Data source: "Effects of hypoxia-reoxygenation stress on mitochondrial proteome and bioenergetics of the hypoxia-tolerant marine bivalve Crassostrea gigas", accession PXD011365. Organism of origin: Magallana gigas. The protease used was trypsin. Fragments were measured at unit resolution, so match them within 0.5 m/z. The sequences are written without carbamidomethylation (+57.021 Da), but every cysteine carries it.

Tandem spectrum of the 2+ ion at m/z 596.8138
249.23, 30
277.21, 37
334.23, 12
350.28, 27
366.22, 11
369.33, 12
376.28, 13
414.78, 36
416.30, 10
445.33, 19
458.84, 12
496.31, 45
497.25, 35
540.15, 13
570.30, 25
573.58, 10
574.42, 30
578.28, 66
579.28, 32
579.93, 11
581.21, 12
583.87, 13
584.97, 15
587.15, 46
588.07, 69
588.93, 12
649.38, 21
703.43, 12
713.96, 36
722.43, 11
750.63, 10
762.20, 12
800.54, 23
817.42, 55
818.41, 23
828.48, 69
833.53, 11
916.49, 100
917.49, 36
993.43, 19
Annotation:
ion	m/z
y(4)+	445.33
y(5)+	574.42
y(6)+	703.43
y(7)+	817.42
y(8)+	916.49
y(8)++	458.84
b(2)+	277.21
b(3)+	376.28
a(2)+	249.23
prec-H2O++	588.07
y(7)+ M+1	818.41
y(8)+ M+1	917.49
Shortlist:
1. IYVNEEGIQK: 99%
Chemical formula: C53H85N13O18; Calculated monoisotopic mass: 1191.6136 Da; Precursor mass error: -0.4 ppm; Matched intensity: 40%; Bonds covered: 5 of 9; Measured neutral mass: 1191.613 Da; Order not fixed by the main ion series: I1-Y2, G7-K10